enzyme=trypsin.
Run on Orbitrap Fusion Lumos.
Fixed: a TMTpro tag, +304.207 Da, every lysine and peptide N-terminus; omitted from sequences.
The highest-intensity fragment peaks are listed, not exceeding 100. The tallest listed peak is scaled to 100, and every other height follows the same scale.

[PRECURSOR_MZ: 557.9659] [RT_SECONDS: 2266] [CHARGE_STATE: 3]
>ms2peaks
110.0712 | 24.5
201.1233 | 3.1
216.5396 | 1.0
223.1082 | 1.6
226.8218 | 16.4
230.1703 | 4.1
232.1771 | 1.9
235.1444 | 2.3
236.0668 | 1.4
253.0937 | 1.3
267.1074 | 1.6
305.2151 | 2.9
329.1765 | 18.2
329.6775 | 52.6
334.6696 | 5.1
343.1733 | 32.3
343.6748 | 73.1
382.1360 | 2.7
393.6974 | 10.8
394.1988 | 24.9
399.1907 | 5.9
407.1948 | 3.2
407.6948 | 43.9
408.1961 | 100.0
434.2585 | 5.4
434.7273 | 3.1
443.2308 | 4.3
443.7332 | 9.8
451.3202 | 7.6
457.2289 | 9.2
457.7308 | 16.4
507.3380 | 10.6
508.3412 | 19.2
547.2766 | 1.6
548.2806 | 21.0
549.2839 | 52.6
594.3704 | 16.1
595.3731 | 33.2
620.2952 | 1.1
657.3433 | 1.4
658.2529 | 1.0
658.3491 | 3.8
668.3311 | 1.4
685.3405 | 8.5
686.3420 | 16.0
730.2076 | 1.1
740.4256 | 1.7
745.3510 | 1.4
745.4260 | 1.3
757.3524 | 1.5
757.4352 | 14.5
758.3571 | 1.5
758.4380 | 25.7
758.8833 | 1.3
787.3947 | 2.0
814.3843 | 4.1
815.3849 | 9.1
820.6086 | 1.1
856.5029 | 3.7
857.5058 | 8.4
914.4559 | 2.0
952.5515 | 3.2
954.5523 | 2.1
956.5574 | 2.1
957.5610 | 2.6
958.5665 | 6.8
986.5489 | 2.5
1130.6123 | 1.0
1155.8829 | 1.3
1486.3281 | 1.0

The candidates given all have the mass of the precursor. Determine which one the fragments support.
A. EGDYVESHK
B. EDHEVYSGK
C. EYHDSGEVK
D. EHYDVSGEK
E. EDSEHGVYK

EDHEVYSGK, listed as B. The counts of b and y ions that match are 2 for A, 14 for B, 2 for C, 2 for D and 3 for E.

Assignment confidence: confident, 99%
Labelled peaks: 408.1961 = b4++; 343.6748 = b3++; 549.2839 = b2+; 595.3731 = y3+; 758.4380 = y4+; 110.0712 = imm. H; 508.3412 = y2+; 457.7308 = b5++; 686.3420 = b3+; 815.3849 = b4+; 857.5058 = y5+; 451.3202 = y1+; 399.1907 = b4-H2O++; 434.2585 = b1+; 334.6696 = b3-H2O++; 658.3491 = a3+; 407.1948 = internal VYSG; 305.2151 = whole tag; 382.1360 = internal DHE; 986.5489 = y6+; 914.4559 = b5+; 787.3947 = a4+; 740.4256 = y4-H2O+; 267.1074 = internal HE; 668.3311 = b3-H2O+; 253.0937 = internal DH